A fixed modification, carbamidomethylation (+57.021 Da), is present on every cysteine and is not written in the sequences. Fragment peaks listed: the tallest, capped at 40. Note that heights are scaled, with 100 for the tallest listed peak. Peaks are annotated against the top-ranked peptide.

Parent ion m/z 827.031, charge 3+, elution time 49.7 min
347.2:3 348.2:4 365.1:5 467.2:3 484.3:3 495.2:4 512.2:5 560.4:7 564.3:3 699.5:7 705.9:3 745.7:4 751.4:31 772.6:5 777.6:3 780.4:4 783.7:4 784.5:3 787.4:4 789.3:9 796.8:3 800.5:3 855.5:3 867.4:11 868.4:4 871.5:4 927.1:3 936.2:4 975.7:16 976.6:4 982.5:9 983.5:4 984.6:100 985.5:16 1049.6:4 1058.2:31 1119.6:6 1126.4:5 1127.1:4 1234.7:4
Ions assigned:
348.2 b3-NH3
365.1 b3
495.2 b4-NH3
512.2 b4
560.4 y9²⁺
564.3 y4
699.5 y11²⁺
751.4 y18³⁺
780.4 y6
789.3 y19³⁺
867.4 y7
868.4 y7 iso1
871.5 y14²⁺
975.7 y16-H2O²⁺ or y16-NH3²⁺
982.5 y8
983.5 y8 iso1
984.6 y16²⁺
1058.2 y17²⁺
1119.6 y9
1126.4 y18²⁺
1234.7 y10
Proposed peptide: INHFPEDNDYDHDSSEYLLR (99%)
Calculated mass: 2478.0724 Da
Share of listed intensity explained: 78%
Backbone bonds with an ion: 12 of 19
Measured neutral mass: 2478.071 Da
Order not fixed by the main ion series: P5-E6, D7-D9, S15-E16, Y17-R20

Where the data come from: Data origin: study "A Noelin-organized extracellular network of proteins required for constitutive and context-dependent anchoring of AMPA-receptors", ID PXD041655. The study's record names Mus musculus and Rattus norvegicus. Experimental condition: method: Orbitrap Elite, nanoLC-MS/MS, CID top-10, positive; genotype: wild type; treatment: affinity purification with anti-GluA1-4 antibody mix. Digested with trypsin. Fragmentation mode: CID. MS2 resolution: low (0.5 m/z tolerance).